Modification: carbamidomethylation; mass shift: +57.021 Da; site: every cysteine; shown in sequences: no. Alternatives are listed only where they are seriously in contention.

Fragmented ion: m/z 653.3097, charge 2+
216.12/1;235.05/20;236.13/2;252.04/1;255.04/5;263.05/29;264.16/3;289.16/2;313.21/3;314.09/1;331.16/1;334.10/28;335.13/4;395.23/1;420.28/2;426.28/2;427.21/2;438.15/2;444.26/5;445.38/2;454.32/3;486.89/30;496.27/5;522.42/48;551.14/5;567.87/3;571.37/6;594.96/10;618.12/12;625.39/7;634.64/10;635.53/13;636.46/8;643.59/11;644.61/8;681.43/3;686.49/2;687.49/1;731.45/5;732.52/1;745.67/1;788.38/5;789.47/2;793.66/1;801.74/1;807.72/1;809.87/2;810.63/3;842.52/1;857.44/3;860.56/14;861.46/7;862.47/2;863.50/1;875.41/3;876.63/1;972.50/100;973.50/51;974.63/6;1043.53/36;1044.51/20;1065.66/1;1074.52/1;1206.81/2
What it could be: {"VYAPSYETYGR": 0.99}
Mods: none
Chemical formula: C60H84N14O19
Mass error: +0.9 ppm
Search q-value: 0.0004
Source protein: CSC1-like protein ERD4 (D5086_0000120180, A0A4U5QA74)
Position in protein: 604-614
Order not fixed by the main ion series: V1-Y2, G10-R11
Fragment annotation: 972.50 y8, 973.50 y8 isotope, 522.42 y9^2, 1043.53 y9, 486.89 y8^2, 263.05 b2, 334.10 b3, 235.05 a2, 1044.51 y9 isotope, 594.96 y10-H2O^2, 625.39 y5, 496.27 y4, 788.38 y6, 857.44 y7-H2O, 681.43 b6, 875.41 y7, 313.21 y5^2, 789.47 y6 isotope, 395.23 y3, 1074.52 b9

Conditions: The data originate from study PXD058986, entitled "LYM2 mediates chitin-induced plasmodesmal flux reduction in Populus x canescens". Organism: Populus tremula x Populus alba. The sample: strain: INRA 717-1B4; material: leaf; extract: chitin bead affinity pull-down, SDS-PAGE gel slice in-gel tryptic digest. Proteins were cut into peptides with trypsin. Spectra were acquired on LTQ Orbitrap Velos. Low-resolution MS/MS; allow 0.5 m/z on fragment masses.